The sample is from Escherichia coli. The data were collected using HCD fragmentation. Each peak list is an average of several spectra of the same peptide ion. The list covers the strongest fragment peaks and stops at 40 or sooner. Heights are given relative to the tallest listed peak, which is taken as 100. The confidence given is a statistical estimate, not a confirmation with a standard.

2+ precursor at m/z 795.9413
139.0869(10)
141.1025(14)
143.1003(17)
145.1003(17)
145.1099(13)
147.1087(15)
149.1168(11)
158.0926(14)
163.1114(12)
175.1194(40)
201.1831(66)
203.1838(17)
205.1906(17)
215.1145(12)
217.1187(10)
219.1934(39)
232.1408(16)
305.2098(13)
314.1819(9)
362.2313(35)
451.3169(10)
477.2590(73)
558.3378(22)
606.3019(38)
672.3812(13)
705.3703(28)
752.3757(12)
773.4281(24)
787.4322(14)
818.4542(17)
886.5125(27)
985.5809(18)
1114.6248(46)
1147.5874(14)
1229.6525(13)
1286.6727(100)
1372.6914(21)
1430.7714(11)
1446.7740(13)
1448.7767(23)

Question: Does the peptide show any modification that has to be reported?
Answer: Yep: an iTRAQ 8-plex tag on the N-terminus.

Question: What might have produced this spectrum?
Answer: (+304.21)-GDEVLTNGGLVGR
Reliability: 0.99
Lower-ranked matches: none close

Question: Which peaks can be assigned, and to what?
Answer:
y1-NH3 158.0926
y1 175.1194
y2-NH3 215.1145
y2 232.1408
cleaved tag 305.2098
y3-NH3 314.1819
b1 362.2313
b2 477.2590
y6 558.3378
b3 606.3019
y7 672.3812
b4 705.3703
y8 773.4281
p-NH3²⁺ 787.4322
b5 818.4542
y9 886.5125
y10 985.5809
y11 1114.6248
b9 1147.5874
y12 1229.6525

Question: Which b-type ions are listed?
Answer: b1, b2, b3, b4, b5 and b9.

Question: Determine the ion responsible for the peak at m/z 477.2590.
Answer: m/z 477.2590 is labelled b2, which refers to the first 2 residues (GD), charge 1+.